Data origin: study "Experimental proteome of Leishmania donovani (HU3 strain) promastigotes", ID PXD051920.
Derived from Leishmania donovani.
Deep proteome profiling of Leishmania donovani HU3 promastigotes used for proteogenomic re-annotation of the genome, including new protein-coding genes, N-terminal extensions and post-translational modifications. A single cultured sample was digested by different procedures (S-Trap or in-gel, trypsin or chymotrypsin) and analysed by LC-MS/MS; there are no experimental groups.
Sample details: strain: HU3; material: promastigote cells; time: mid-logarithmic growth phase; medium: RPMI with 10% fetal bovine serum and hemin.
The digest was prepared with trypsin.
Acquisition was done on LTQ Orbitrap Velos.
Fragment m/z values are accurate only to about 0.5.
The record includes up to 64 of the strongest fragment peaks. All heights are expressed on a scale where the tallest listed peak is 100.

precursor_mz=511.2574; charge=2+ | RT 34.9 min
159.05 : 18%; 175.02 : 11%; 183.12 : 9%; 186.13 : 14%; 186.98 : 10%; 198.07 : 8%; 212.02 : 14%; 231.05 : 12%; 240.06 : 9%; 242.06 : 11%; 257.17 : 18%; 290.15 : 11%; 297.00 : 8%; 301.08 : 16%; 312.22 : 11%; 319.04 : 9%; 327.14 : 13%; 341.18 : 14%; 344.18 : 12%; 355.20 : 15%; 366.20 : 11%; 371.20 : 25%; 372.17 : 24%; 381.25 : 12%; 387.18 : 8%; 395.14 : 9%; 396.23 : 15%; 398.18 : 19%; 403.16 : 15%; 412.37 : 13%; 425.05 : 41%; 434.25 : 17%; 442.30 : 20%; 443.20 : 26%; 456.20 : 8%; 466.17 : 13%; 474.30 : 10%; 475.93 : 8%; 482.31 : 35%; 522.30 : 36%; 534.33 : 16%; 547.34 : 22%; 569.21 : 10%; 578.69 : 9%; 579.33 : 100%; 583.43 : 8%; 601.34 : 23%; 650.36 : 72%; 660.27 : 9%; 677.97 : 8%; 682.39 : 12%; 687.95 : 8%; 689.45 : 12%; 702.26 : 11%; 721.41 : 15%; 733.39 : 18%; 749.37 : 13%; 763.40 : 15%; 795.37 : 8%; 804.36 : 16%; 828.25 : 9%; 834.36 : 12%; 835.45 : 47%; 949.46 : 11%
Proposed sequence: SVNAAGPSYR (confidence 0.99)
Elemental formula: C43H68N14O15 | Error: +1.4 ppm | Share of listed intensity explained: 42% | Measured neutral mass: 1020.500 Da
Matched peaks:
579.33 y5+
650.36 y6+
835.45 y8+
425.05 y3+
522.30 y4+
482.31 b6-H2O+
443.20 b5+
159.05 a2+
301.08 b3+
721.41 y7+
355.20 b4-NH3+
344.18 a4+
290.15 y5++
175.02 y1+